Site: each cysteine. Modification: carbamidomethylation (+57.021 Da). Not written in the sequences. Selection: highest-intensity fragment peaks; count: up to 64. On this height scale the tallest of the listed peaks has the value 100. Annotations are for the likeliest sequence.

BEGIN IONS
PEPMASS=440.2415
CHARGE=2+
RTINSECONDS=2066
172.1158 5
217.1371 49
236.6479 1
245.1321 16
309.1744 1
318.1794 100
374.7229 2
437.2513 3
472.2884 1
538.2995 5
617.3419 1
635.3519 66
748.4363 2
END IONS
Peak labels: y3 437.2513 | y4 538.2995 | y5 635.3519 | y5++ 318.1794 | y6 748.4363 | y6++ 374.7229 | b2 245.1321 | y5-H2O 617.3419 | y5-H2O++ 309.1744 | a2 217.1371
Putative peptide: MLPTVRY (confidence 0.99)
PTMs: none; Chemical formula: C40H66N10O10S; Backbone bonds with an ion: 4 of 6; Precursor neutral mass: 878.468 Da

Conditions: The sample: run type: standard. The experiment used HCD for fragmentation. Source: synthetic peptides.